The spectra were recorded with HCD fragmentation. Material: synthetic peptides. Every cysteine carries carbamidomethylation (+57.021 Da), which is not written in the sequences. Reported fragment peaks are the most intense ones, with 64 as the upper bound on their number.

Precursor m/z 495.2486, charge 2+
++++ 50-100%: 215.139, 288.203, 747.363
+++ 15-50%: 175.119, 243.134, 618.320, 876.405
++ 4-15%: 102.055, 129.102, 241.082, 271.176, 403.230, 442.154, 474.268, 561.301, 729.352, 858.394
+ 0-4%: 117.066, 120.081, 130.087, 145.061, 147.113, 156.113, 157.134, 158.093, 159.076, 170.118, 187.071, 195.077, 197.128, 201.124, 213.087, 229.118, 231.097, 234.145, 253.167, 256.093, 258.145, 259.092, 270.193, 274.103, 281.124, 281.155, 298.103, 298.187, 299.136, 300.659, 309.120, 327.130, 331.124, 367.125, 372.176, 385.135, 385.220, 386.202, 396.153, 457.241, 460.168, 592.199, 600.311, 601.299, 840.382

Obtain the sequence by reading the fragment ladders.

The precursor appears at m/z 495.2486 with charge 2+; its neutral mass is 988.483 Da.

y ladder (C-terminus first), start = water + proton (19.018):
y1 175.119: +156.101 = R
y2 288.203: +113.084 = L/I
y3 403.230: +115.027 = D
y4 474.268: +71.038 = A
y5 561.301: +87.033 = S
y6 618.320: +57.019 = G
y7 747.363: +129.043 = E
y8 876.405: +129.042 = E
MH+ exceeds the last y ion by 113.08, corresponding to L/I

b ladder, starting at 1.007 for a proton, read from the N-terminus:
b2 243.134: +242.127 = possibly E + L/I, or K + N (order not shown)
b3 372.176: +129.042 = E

The sequence assigned to this spectrum is IEEGSADLR, and its computed mass is 988.483 Da. Caveat: nothing in these steps tells L from I.

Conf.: high, 99%
Assigned peaks: imm(E) (102.055), internal GS-CO (117.066), internal GS (145.061), y_1-NH3+ (158.093), internal SA (159.076), y_1+ (175.119), internal EG (187.071), internal DL-CO (201.124), a_2+ (215.139), internal DL (229.118), internal EE-CO (231.097), internal EE-H2O (241.082), b_2+ (243.134), internal EGS-H2O (256.093), internal EE (259.092), y_2-H2O+ (270.193), y_2-NH3+ (271.176), internal EGS (274.103), y_5++ (281.155), y_2+ (288.203), y_6-H2O++ (300.659), internal GSAD (331.124), b_3+ (372.176), y_3-H2O+ (385.220), y_3-NH3+ (386.202), y_3+ (403.230), y_4-NH3+ (457.241), y_4+ (474.268), y_5+ (561.301), y_6-H2O+ (600.311), y_6-NH3+ (601.299), y_6+ (618.320), y_7-H2O+ (729.352), y_7+ (747.363), y_8-H2O+ (858.394), y_8+ (876.405)